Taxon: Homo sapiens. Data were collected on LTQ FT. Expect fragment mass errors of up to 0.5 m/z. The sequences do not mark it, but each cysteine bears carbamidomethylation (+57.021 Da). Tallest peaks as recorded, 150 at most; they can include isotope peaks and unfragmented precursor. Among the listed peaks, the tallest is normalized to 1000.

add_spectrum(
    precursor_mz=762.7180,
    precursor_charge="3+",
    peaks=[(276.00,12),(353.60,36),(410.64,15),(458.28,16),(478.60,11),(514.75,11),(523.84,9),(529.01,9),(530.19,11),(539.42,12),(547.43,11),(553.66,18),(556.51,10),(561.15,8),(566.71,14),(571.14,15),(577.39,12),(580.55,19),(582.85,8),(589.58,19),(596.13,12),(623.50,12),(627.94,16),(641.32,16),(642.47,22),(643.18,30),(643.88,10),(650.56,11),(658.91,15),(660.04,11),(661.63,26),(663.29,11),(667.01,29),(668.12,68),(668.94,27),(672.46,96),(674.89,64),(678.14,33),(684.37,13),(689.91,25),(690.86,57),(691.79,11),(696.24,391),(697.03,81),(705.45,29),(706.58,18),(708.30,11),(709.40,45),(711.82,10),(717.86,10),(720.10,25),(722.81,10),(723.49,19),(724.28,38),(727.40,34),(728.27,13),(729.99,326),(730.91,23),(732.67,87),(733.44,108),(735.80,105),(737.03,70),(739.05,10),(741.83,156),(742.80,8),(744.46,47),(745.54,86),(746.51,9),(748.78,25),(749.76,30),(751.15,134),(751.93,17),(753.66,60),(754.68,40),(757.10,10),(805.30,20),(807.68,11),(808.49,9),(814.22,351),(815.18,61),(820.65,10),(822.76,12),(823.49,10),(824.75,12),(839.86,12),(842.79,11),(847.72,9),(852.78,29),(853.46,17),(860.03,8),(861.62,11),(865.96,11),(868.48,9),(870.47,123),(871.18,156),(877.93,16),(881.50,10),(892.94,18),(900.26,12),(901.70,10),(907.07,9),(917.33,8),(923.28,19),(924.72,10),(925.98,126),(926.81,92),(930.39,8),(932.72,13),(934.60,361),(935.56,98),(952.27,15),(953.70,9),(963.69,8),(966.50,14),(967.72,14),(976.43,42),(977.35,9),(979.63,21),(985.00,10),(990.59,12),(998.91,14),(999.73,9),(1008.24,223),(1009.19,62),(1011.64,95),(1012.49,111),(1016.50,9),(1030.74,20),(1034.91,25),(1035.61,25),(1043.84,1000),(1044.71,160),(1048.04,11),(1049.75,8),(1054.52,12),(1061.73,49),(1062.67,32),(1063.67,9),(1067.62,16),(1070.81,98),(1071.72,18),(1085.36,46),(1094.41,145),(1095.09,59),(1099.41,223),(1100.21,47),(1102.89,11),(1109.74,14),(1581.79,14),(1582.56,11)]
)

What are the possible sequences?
{"VTAM[Oxidation]QLYECQLIDKTTLDK": 0.99}

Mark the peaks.
642.47: b6-H2O
672.46: y16 3+
696.24: y17 3+
705.45: y6
729.99: y18 3+
732.67: y12 2+
814.22: y13 2+
870.47: y14 2+
934.60: y15 2+
1008.24: y16 2+
1043.84: y17 2+
1070.81: b18 2+
1094.41: y18 2+ or b9-H2O

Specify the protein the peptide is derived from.
Desmoplakin (DSP, P15924), residues 1975 to 1993.

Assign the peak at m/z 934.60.
At m/z 934.60 the ion is y15 2+, which denotes the last 15 residues (QLYECQLIDKTTLDK), charge 2+.

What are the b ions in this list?
b18.